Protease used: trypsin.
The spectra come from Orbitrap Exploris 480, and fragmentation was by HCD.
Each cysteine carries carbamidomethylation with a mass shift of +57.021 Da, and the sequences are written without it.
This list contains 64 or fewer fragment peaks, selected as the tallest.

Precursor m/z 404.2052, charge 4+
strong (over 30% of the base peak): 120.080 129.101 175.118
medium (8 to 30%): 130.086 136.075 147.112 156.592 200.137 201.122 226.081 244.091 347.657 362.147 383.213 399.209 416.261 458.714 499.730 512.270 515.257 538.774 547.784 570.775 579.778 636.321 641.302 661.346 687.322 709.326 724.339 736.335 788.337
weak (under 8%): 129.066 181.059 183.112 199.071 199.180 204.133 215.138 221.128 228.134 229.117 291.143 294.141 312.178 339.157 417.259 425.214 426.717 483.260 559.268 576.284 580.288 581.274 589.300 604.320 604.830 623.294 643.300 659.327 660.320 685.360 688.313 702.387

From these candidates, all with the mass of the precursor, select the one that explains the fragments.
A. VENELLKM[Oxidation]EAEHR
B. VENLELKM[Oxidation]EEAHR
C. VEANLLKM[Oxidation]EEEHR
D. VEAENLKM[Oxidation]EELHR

B, sequence VENLELKM[Oxidation]EEAHR. Count the b and y ions that match: 9 for A, 11 for B, 4 for C and 4 for D.

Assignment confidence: very strong, 99%
Annotated peaks: 175.118 is y1, 312.178 is y2, 156.592 is y2++, 383.213 is y3, 641.302 is y5, 788.337 is y6, 458.714 is y7++, 515.257 is y8++, 579.778 is y9++, 636.321 is y10++, 229.117 is b2, 623.294 is y5-H2O, 426.717 is y7-CH4SO++, 483.260 is y8-CH4SO++, 547.784 is y9-CH4SO++, 570.775 is y9-H2O++, 604.320 is y10-CH4SO++, 643.300 is b11-NH3++, 201.122 is a2